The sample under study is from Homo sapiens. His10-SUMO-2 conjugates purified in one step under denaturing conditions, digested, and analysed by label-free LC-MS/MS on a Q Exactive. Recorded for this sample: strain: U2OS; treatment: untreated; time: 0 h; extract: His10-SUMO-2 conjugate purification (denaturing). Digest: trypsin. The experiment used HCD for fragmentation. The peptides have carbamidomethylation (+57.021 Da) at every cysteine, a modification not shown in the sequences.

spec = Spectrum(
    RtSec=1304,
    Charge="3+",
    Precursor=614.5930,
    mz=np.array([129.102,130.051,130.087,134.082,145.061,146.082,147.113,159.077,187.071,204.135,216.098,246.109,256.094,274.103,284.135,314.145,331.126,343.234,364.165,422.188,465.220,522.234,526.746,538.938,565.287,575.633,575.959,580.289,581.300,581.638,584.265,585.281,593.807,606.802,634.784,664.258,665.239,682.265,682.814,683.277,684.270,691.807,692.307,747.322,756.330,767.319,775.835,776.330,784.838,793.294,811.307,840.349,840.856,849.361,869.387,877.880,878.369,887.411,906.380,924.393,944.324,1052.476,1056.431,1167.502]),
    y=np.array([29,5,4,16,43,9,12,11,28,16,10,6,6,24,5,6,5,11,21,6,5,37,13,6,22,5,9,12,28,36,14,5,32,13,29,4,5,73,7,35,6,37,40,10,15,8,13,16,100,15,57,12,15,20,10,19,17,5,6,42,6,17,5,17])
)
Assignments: 129.102 = y1-H2O; 130.087 = y1-NH3; 145.061 = b2; 147.113 = y1; 159.077 = internal GT; 187.071 = internal GE; 204.135 = y2; 216.098 = internal NT; 246.109 = a3; 256.094 = b3-H2O; 274.103 = b3; 331.126 = b4; 364.165 = y3; 522.234 = y5; 526.746 = y9(2+); 584.265 = y10(2+); 634.784 = y11(2+); 664.258 = y6-H2O; 665.239 = y6-NH3; 682.265 = y6; 691.807 = y12(2+); 692.307 = y12(2+) 13C; 747.322 = y13-H2O(2+); 756.330 = y13(2+); 775.835 = y14-H2O(2+); 776.330 = y14-NH3(2+); 784.838 = y14(2+); 793.294 = y7-H2O; 811.307 = y7; 840.349 = y15-H2O(2+); 840.856 = y15-NH3(2+); 849.361 = y15(2+); 877.880 = y16(2+); 906.380 = y8-H2O; 924.393 = y8; 1052.476 = y9; 1167.502 = y10
Likeliest peptide: SGEGENTDKLECGTCGK, very high
Elemental formula: C70H116N22O32S2; Protein: Zinc finger homeobox protein 4 (ZFHX4, Q86UP3); Taxon: Homo sapiens; Neutral mass: 1840.757 Da